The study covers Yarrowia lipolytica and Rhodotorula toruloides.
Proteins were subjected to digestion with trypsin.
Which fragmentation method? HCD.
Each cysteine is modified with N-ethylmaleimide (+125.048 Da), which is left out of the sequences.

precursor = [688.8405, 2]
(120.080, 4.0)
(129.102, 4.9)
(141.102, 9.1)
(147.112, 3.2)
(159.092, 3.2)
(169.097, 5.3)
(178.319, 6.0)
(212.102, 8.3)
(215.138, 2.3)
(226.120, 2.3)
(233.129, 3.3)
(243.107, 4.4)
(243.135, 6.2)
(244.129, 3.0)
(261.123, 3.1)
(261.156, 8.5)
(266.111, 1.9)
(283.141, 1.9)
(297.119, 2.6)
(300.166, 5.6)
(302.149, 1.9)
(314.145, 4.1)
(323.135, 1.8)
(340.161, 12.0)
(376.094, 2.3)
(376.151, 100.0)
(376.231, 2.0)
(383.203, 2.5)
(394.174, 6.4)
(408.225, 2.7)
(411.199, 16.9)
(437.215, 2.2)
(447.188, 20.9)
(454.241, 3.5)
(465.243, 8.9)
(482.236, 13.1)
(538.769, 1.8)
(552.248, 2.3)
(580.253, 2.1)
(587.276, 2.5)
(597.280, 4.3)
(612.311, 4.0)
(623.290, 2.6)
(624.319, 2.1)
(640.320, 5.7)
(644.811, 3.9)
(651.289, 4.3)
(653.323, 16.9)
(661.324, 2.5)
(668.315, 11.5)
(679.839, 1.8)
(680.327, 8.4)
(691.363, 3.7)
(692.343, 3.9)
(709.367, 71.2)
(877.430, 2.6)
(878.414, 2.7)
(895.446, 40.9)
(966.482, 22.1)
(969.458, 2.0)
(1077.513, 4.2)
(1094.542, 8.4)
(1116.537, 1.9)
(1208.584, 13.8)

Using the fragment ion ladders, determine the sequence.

The 2+ precursor at m/z 688.8405 corresponds to a neutral mass of 1375.666 Da.

With water plus a proton (19.018) as the starting point, the y ladder from the C-terminus reads:
y1 147.112: +128.094 = K
y2 261.156: +114.044 = N
y3 408.225: +147.069 = F
y4 465.243: +57.018 = G
y5 612.311: +147.068 = F
y6 709.367: +97.056 = P
y7 895.446: +186.079 = W
y8 966.482: +71.036 = A
y9 1094.542: +128.060 = Q
y10 1208.584: +114.042 = N
Delta mass, final y ion to intact peptide (MH+): 168.09 = a gap consistent with A + P

b-ion series, N-terminus onward, starting at 1.007 (a proton):
b2 169.097: +168.090 = a gap consistent with A + P
b3 283.141: +114.044 = N
b4 411.199: +128.058 = Q
b5 482.236: +71.037 = A
b6 668.315: +186.079 = W
b(n) 969.458: +301.143 = residues not identified by this step
Taking water and the last b ion from MH+ leaves 389.21 = residues not identified by this step

Sequence with mass gaps: (168.090 Da)NQAWPFGFNK.

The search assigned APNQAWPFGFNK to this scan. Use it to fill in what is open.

- AP: calculated 168.090, observed 168.090
Calculated mass 1375.667 Da; observed 1375.666 Da.

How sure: almost certain
Assignments: F immonium (120.080), y1-H2O (129.102), a2 (141.102), y1 (147.112), W immonium (159.092), b2 (169.097), internal-PN (212.102), internal-NQ (243.107), y2-NH3 (244.129), y2 (261.156), b3-NH3 (266.111), b3 (283.141), internal-PFG (302.149), internal-NQA (314.145), internal-PNQ (340.161), a4 (383.203), b4-NH3 (394.174), y3 (408.225), b4 (411.199), a5 (454.241), y4 (465.243), b5 (482.236), internal-PNQAW (597.280), y5 (612.311), a6 (640.320), y11-NH3^2 (644.811), b6-NH3 (651.289), y11^2 (653.323), b6 (668.315), parent-H2O^2 (679.839), parent-NH3^2 (680.327), y6-NH3 (692.343), y6 (709.367), y7-NH3 (878.414), y7 (895.446), y8 (966.482), b9 (969.458), y9-NH3 (1077.513), y9 (1094.542), y10 (1208.584)